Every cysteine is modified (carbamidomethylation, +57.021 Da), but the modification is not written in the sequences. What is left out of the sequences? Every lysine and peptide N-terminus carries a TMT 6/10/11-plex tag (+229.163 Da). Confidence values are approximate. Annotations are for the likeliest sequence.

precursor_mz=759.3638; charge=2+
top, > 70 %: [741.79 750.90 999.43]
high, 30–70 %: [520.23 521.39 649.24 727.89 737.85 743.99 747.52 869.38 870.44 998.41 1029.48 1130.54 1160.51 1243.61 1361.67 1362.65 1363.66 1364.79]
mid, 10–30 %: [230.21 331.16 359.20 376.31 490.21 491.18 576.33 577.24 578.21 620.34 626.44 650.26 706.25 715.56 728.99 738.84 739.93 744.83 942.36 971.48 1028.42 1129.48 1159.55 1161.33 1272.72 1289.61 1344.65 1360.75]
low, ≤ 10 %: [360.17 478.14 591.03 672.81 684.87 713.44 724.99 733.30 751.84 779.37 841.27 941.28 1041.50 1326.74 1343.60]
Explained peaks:
m/z 520.23: y4
m/z 649.24: y5
m/z 941.28: y7
m/z 1028.42: y8
m/z 1159.55: y9
m/z 359.20: b1
m/z 490.21: b2
m/z 577.24: b3
m/z 869.38: b5
m/z 998.41: b6
m/z 1129.48: b7
m/z 1343.60: b9
m/z 331.16: a1
m/z 360.17: b1 iso1
Best hit: EMSYEEMLTR, 0.99
Modified residues: only the fixed ones | Elemental formula: C61[13C]4H105N14[15N]O22S2 | Calculated mass: 1516.7105 Da | Error: +1.7 ppm | Bond coverage: 7 of 9 | Protein match: Eukaryotic translation initiation factor 2 subunit beta (PAPYR_1563, A0ABQ8URW9) | Residues the ladder does not order: Y4-E5, L8-T9

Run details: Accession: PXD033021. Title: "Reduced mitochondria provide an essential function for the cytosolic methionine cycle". Sample organism: Paratrimastix pyriformis. The peptides come from proteins digested with trypsin. Setup: Orbitrap Fusion, CID. Expect fragment mass errors of up to 0.5 m/z.